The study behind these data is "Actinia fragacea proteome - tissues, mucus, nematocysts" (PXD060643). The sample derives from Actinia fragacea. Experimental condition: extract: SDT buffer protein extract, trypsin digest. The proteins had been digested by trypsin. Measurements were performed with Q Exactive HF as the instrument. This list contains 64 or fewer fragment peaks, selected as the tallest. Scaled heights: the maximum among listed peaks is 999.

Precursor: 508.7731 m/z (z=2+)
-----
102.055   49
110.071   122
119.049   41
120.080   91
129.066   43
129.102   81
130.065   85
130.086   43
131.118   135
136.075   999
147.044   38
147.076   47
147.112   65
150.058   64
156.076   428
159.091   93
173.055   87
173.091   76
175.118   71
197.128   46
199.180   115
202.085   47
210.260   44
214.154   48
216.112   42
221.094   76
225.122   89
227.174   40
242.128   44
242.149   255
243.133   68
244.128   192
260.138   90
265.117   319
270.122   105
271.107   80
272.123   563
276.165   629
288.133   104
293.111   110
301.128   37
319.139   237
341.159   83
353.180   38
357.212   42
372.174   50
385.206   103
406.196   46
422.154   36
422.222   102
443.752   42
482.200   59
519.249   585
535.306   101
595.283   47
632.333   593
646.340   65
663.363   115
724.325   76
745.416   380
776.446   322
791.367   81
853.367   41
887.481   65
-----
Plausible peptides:
* DGVILGADTR (99%)
Modifications: none | Chemical formula: C42H73N13O16 | Precursor error: +1.8 ppm | Intensity explained: 38% | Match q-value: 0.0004 | Protein: Proteasome subunit beta (LOC116296187, A0A6P8I530) | Precursor neutral mass: 1015.532 Da
Fragment assignments:
| m/z | ion |
|---|---|
| 173.06 | b_2 |
| 175.12 | y_1 |
| 242.15 | internal-LGA |
| 244.13 | a_3 |
| 272.12 | b_3 |
| 276.17 | y_2 |
| 357.21 | a_4 |
| 385.21 | b_4 |
| 519.25 | y_5 |
| 632.33 | y_6 |
| 745.42 | y_7 |